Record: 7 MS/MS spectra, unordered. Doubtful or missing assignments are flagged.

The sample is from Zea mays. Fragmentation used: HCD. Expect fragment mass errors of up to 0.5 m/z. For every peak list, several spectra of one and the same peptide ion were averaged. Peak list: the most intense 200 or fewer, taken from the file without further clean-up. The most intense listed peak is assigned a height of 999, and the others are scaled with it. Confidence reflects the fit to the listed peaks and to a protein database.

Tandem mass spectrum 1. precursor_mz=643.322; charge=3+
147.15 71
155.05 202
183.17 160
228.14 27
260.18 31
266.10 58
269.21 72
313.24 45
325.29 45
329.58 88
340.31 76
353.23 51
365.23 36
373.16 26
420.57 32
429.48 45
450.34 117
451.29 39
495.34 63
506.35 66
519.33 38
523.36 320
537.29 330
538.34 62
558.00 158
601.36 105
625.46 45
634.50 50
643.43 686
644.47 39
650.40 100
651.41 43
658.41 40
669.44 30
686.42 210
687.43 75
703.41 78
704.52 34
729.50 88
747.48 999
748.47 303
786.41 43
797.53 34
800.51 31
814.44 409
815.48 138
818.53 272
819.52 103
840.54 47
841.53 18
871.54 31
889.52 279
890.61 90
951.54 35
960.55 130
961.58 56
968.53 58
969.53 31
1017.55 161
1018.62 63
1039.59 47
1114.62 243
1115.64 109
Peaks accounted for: y1 147.15 | y4 450.34 | y5 537.29 | y5(2+) 269.21 | y6 650.40 | y7 747.48 | y8 818.53 | y9 889.52 | y10 960.55 | y11 1017.55 | y12 1114.62 | y12(2+) 558.00 | y14(2+) 703.41 | b5 523.36 | b6 686.42 | b7 814.44 | b9 968.53 | b10 1039.59 | y5-H2O 519.33 | y7-H2O 729.50 | y8-H2O 800.51 | y9-H2O 871.54 | b5-NH3 506.35 | b6-NH3 669.44 | b9-NH3 951.54 | a5 495.34 | a6 658.41 | a7 786.41 | y4+i 451.29 | y5+i 538.34 | y6+i 651.41 | y7+i 748.47 | b7+i 815.48 | y8+i 819.52 | y9+i 890.61 | y10+i 961.58 | b9+i 969.53 | y11+i 1018.62 | y12+i 1115.64
Proposed sequence: ASHQVYQPGAAAPISSTDK
ID confidence: 0.99
Alternative assignments: none
Chemical formula: C83H130N24O29
Cleavages seen: 12 of 18

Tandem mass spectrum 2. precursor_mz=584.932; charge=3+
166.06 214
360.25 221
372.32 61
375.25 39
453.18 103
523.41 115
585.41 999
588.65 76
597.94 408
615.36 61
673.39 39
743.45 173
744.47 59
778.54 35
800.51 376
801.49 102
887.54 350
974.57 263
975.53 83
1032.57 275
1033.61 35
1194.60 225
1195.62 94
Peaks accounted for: y3 360.25 | y4 523.41 | y6 743.45 | y6(2+) 372.32 | y7 800.51 | y8 887.54 | y9 974.57 | y11 1194.60 | y11(2+) 597.94 | y6+i 744.47 | y7+i 801.49 | y9+i 975.53 | y11+i 1195.62
Proposed sequence: AQEETYGSSGYGYGRK
ID confidence: 0.90
Alternative assignments: none
Chemical formula: C75H109N21O28
Cleavages seen: 7 of 15

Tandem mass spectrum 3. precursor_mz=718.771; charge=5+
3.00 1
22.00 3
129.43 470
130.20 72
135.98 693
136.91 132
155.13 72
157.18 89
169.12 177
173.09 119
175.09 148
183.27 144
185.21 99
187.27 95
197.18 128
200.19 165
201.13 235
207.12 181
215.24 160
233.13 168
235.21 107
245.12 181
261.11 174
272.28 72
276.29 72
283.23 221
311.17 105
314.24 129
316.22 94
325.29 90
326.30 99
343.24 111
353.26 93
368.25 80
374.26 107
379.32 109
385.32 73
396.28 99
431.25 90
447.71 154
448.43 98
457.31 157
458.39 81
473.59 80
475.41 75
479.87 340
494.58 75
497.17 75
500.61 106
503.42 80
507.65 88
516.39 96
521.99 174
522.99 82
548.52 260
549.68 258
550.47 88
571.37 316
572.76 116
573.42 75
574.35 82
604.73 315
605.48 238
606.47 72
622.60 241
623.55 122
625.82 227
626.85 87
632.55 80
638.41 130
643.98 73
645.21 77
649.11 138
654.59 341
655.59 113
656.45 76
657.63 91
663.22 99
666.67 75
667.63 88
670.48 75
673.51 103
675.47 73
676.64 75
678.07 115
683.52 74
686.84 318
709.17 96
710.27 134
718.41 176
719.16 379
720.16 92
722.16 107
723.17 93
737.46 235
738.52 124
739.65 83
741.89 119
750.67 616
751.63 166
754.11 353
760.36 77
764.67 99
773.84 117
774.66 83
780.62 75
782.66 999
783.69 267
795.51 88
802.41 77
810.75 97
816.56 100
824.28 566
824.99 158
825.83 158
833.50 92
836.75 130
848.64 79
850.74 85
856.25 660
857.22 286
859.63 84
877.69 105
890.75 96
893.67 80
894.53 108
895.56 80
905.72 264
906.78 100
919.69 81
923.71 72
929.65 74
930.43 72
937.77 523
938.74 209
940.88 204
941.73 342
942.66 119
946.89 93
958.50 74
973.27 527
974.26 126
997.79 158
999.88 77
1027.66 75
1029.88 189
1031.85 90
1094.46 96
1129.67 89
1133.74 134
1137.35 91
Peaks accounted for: y1 175.09 | y3 343.24 | y8 958.50 | y8(2+) 479.87 | y10(2+) 604.73 | y11(2+) 654.59 | y13(2+) 754.11 | y14(2+) 782.66 | y15(2+) 856.25 | y16(2+) 937.77 | y17(2+) 973.27 | y18(2+) 1029.88 | y18(3+) 686.84 | y20(2+) 1129.67 | b2 200.19 | b4 396.28 | b7(2+) 385.32 | b5-H2O 475.41 | b6-H2O 638.41 | a4 368.25 | immonium Y 135.98
Proposed sequence: AKPVPYLTFDEAAELAYFGAQVLHPQSM(ox)RPAR
ID confidence: 0.99
Alternative assignments: none
Chemical formula: C164H249N43O46S
Cleavages seen: 15 of 31

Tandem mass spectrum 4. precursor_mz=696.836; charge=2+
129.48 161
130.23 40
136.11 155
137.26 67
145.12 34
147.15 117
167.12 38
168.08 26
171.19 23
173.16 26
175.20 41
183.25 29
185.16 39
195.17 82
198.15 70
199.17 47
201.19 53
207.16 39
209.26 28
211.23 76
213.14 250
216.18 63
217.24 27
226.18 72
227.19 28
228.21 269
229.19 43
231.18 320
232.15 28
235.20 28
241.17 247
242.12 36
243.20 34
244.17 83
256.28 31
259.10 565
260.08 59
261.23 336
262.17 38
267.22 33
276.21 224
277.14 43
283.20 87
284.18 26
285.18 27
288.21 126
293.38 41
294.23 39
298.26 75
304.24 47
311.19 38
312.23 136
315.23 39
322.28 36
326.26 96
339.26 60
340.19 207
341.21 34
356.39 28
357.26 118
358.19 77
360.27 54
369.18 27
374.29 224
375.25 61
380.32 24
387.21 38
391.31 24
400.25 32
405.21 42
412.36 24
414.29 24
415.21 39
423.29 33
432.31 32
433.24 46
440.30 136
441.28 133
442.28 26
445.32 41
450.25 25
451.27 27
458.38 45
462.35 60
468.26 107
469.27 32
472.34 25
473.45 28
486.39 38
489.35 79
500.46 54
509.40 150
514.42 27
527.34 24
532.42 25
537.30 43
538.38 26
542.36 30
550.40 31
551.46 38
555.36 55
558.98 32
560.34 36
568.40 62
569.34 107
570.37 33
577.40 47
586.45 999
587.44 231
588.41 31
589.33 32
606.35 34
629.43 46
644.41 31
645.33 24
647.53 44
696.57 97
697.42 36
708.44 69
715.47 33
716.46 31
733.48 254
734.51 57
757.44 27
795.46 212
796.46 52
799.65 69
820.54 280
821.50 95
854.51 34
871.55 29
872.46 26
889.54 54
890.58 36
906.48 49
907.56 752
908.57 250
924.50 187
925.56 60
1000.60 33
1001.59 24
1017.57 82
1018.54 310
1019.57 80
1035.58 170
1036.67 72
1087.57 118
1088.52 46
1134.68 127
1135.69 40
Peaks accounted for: y1 147.15 | y2 261.23 | y3 374.29 | y4 489.35 | y5 586.45 | y6 733.48 | y7 820.54 | y8 907.56 | y9 1035.58 | y10 1134.68 | b2 259.10 | b4 486.39 | y2-NH3 244.17 | y3-NH3 357.26 | y4-NH3 472.34 | y5-NH3 569.34 | y6-H2O 715.47 | y8-H2O 889.54 | y9-H2O 1017.57 | y9-NH3 1018.54 | b2-H2O 241.17 | b3-H2O 340.19 | b4-H2O 468.26 | b5-H2O 555.36 | a2 231.18 | y3+i 375.25 | y5-NH3+i 570.37 | y5+i 587.44 | y6+i 734.51 | y7+i 821.50 | y8+i 908.57 | y9+i 1036.67 | y10+i 1135.69
Proposed sequence: EEVQSSFPDINK
ID confidence: 0.99
Alternative assignments: none
Chemical formula: C60H93N15O23
Cleavages seen: 10 of 11

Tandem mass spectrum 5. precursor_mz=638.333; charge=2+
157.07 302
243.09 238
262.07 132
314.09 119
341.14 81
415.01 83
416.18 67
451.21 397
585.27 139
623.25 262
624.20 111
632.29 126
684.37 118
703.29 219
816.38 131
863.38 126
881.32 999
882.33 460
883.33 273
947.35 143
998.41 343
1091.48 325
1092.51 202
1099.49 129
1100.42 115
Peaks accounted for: y3 451.21 | y5 623.25 | y7 881.32 | y9 1091.48 | y7-H2O 863.38 | a2 or y1-H2O 157.07 | y5+i 624.20 | y7+i 882.33 | y9+i 1092.51
Proposed sequence: ALPIEEGDYLR
ID confidence: 0.90
Alternative assignments: none
Chemical formula: C57H90N14O19
Cleavages seen: 4 of 10

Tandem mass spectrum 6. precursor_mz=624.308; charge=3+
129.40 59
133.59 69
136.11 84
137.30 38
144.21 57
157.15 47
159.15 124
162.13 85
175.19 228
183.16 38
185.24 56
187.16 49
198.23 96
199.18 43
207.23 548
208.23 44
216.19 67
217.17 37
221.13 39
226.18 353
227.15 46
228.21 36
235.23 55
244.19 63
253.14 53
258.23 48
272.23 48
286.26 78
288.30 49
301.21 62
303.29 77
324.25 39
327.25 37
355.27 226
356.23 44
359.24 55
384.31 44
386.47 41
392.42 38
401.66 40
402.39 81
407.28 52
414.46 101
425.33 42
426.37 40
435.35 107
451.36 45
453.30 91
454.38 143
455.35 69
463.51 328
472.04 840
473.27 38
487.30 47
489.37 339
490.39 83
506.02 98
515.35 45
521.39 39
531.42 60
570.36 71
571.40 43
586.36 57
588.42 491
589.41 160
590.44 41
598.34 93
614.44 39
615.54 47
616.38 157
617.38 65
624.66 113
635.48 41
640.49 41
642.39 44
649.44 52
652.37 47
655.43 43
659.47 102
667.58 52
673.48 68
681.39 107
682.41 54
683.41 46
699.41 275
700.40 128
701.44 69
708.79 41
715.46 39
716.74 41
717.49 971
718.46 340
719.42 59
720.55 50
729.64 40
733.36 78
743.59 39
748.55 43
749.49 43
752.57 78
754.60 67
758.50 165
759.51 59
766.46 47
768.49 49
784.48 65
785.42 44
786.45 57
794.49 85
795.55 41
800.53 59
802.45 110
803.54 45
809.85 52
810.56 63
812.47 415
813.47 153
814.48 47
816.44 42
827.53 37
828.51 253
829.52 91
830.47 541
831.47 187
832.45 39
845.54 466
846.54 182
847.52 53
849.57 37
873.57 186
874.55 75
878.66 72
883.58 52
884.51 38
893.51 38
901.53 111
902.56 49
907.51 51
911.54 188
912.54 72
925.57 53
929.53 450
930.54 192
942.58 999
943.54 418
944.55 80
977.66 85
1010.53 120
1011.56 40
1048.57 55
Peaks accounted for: y1 175.19 | y2 303.29 | y3 489.37 | y4 588.42 | y5 717.49 | y6 845.54 | y7 942.58 | y7(2+) 472.04 | b2 187.16 | b4 453.30 | b5 616.38 | b7 830.47 | b8 929.53 | y6-H2O 827.53 | y6-NH3 828.51 | b4-H2O 435.35 | b5-H2O 598.34 | b7-H2O 812.47 | b8-H2O 911.54 | y5-H2O or b6-H2O 699.41 | immonium Y 136.11 | immonium W 159.15 | y3+i 490.39 | y4+i 589.41 | b5+i 617.38 | y5+i 718.46 | b7-H2O+i 813.47 | y6-NH3+i 829.52 | b7+i 831.47 | y6+i 846.54 | b8-H2O+i 912.54 | b8+i 930.54 | y7+i 943.54
Proposed sequence: EGEHYTLVPQEVWQR
ID confidence: 0.99
Alternative assignments: none
Chemical formula: C84H123N23O26
Cleavages seen: 11 of 14

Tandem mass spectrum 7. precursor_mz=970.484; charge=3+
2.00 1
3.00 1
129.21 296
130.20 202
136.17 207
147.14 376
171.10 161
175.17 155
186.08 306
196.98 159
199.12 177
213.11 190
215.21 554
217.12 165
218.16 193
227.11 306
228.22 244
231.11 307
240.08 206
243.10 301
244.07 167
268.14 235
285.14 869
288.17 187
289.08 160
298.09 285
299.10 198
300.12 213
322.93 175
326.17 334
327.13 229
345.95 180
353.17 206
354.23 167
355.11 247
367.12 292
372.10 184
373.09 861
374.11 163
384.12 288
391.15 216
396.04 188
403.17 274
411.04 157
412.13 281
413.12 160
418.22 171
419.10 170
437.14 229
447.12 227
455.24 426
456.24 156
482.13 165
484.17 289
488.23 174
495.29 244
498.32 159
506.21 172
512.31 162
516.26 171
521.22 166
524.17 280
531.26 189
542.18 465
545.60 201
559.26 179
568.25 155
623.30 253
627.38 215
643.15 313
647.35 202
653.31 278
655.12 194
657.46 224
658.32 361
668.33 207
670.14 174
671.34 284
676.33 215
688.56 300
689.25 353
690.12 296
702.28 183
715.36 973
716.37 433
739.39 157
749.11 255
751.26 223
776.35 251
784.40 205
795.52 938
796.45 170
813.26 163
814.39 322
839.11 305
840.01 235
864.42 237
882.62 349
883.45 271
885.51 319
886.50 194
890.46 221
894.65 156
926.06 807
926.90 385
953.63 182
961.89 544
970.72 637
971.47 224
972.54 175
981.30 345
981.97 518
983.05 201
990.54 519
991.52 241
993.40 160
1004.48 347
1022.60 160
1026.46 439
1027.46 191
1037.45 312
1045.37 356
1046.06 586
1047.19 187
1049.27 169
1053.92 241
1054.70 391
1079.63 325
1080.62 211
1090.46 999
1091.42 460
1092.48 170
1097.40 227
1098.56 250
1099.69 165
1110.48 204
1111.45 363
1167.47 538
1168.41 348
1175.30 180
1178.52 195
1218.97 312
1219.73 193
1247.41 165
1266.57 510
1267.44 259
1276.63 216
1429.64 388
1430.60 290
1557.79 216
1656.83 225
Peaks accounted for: y1 147.14 | y2 218.16 | y4 418.22 | y5 531.26 | y7 715.36 | y8 814.39 | y9 885.51 | y10 1022.60 | y11 1079.63 | y12 1178.52 | y16(2+) 795.52 | y17(2+) 839.11 | y18(2+) 882.62 | y19(2+) 926.06 | y20(2+) 990.54 | y21(2+) 1054.70 | y22(2+) 1111.45 | y24(2+) 1218.97 | b2 243.10 | b6 689.25 | b3-H2O 326.17 | b4-H2O 455.24 | b6-H2O 671.34 | a2 215.21 | b7-H2O or y23(3+) 784.40 | b4-H2O+i 456.24 | y7+i 716.37 | y9+i 886.50 | y11+i 1080.62
Proposed sequence: EITESELQQ(deam)SSSPNAEVGHAVPSISLAK
ID confidence: 0.80
Alternative assignments: EITESELQ(deam)QSSSPNAEVGHAVPSISLAK (0.10); EITESELQQSSSPN(deam)AEVGHAVPSISLAK (0.05)